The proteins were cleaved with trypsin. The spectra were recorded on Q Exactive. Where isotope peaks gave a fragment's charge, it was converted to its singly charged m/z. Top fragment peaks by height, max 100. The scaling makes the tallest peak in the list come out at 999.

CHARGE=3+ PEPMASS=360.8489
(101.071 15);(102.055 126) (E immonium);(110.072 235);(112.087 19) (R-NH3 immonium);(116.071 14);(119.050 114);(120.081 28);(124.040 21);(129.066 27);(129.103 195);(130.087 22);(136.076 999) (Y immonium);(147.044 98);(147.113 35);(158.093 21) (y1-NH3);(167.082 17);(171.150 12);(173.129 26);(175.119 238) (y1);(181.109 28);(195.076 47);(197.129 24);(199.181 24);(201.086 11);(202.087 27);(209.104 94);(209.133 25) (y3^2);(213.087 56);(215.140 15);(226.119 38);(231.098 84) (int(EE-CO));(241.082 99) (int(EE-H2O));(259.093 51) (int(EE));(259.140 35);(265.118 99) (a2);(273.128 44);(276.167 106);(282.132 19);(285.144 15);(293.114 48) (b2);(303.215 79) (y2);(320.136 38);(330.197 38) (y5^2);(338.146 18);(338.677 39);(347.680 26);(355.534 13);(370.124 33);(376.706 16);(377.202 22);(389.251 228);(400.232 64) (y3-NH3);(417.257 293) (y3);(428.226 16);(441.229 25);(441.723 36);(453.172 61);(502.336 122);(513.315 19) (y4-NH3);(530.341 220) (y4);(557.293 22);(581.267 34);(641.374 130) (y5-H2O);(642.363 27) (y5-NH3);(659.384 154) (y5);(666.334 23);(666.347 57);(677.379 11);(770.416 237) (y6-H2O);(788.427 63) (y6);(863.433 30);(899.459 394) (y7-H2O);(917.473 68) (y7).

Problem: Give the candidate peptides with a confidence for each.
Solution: YEEEINKR
ID confidence: high

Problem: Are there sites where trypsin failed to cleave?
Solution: The peptide has 1, after K7.

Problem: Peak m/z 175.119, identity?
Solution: Assignment for m/z 175.119: y1, i.e. the last residue (R), charge 1+.

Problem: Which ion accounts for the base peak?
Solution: At m/z 136.076: Y immonium, corresponding to the immonium ion of tyrosine.

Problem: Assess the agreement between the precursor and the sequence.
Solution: theoretical_mz=360.8489; error=+0.1 ppm.